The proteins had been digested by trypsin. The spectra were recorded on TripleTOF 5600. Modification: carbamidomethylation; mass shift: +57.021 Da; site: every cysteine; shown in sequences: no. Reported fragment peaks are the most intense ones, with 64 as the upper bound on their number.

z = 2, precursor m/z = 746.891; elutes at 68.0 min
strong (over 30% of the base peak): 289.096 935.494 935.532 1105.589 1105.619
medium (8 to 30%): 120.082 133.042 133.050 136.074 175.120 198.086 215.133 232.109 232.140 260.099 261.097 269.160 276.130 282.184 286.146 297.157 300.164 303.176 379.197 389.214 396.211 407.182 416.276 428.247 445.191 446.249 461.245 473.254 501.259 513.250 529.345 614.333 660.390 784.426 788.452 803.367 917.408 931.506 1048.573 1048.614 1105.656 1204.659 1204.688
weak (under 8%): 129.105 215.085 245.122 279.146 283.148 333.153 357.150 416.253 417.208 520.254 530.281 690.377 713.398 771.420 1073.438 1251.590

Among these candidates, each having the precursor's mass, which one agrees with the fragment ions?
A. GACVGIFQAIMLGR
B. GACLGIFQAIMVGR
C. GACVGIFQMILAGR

GACVGIFQMILAGR (C).

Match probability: 0.99
Matched peaks: y10 (1105.619); b3 (289.096); y7 (788.452); Imm-C(cam) (133.042); y9 (1048.614); y3 (303.176); y5 (529.345); y11 (1204.688); y1 (175.120); Imm-F (120.082); a3 (261.097); y6 (660.390); y2 (232.140); y3-NH3 (286.146); b5 (445.191); y7-NH3 (771.420)